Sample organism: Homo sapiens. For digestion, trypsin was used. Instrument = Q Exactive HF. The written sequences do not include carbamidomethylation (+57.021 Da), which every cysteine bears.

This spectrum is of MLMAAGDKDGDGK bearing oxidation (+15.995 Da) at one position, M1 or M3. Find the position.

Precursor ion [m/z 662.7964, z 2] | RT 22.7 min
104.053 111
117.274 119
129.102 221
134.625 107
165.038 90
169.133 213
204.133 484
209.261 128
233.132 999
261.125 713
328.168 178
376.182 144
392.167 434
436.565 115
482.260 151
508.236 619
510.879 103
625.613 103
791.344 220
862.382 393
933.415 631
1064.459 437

The evidence from b2 at 261.125 and y11 at 1064.459 fits M1 and not M3. The location is M1: M(ox)LMAAGDKDGDGK.

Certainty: high
Ion assignments: 104.05: immonium M, 129.10: y1-H2O, 204.13: y2, 233.13: a2, 261.13: b2, 328.17: b3-CH4SO, 376.18: y4, 392.17: b3, 791.34: y8, 862.38: y9, 933.42: y10, 1064.46: y11